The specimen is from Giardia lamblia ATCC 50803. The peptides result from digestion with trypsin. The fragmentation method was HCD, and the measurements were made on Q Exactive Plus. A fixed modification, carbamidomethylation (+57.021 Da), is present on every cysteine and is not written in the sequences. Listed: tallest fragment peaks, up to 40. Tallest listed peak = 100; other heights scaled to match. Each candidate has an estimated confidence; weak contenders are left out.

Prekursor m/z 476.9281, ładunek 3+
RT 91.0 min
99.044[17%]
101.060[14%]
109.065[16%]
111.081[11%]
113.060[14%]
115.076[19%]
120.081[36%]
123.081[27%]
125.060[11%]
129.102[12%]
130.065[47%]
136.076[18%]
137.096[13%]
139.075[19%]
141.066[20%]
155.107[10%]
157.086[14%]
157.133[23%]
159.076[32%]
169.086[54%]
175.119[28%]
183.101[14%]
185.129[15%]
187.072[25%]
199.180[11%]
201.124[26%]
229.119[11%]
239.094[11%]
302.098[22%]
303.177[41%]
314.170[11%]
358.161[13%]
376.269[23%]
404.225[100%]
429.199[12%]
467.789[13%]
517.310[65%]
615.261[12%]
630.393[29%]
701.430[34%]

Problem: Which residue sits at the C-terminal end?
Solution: R = arginine.

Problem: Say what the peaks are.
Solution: 175.119 y1; 303.177 y3; 404.225 y4; 517.310 y5; 630.393 y6; 701.430 y7; 187.072 b2; 302.098 b3; 615.261 b6; 159.076 a2; 157.133 int AI-CO; 185.129 int AI; 201.124 int DI-CO; 229.119 int DI; 314.170 int IEA; 358.161 int EDI; 429.199 int DIEA

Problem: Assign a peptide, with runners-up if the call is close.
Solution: GEDIEAIALITGAR (confidence 99%)

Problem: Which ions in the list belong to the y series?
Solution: y1, y3, y4, y5, y6 and y7.

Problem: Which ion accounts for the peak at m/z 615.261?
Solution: m/z: 615.261 | Ion: b6 | Description: the first 6 residues (GEDIEA), charge 1+

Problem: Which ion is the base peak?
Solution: m/z 404.225 = y4; the last 4 residues (TGAR), charge 1+.

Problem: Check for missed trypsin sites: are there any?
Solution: Missed cleavages: none.